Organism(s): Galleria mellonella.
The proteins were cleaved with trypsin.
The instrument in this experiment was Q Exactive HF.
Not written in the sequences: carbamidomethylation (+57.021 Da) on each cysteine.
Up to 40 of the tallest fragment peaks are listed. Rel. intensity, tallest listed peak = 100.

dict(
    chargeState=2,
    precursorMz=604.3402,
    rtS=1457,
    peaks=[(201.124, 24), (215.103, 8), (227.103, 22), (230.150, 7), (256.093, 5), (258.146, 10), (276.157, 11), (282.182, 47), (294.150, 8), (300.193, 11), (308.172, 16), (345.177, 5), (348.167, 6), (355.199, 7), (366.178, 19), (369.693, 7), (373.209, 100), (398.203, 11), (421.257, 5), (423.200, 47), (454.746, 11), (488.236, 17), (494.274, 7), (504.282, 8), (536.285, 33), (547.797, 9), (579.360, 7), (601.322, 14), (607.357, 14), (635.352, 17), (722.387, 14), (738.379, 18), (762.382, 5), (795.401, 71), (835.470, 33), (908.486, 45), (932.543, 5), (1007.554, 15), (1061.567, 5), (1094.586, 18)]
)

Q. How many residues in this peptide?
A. Peptide length = 11 residues.

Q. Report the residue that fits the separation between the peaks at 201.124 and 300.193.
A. The spacing of 99.069 matches valine (V), whose residue mass is 99.068.

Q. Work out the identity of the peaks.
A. 276.157 y2; 373.209 y3; 488.236 y4; 601.322 y5; 738.379 y6; 369.693 y6 2+; 795.401 y7; 398.203 y7 2+; 908.486 y8; 454.746 y8 2+; 1007.554 y9; 504.282 y9 2+; 1094.586 y10; 547.797 y10 2+; 201.124 b2; 300.193 b3; 607.357 b6; 835.470 b8; 1061.567 b10; 258.146 y2-H2O; 355.199 y3-H2O; 282.182 b3-H2O; 579.360 a6; 227.103 int(PE); 308.172 int(IGH); 366.178 int(HLD); 421.257 int(IGHL); 423.200 int(GHLD)

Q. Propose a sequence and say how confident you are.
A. LSVIGHLDPEK, very high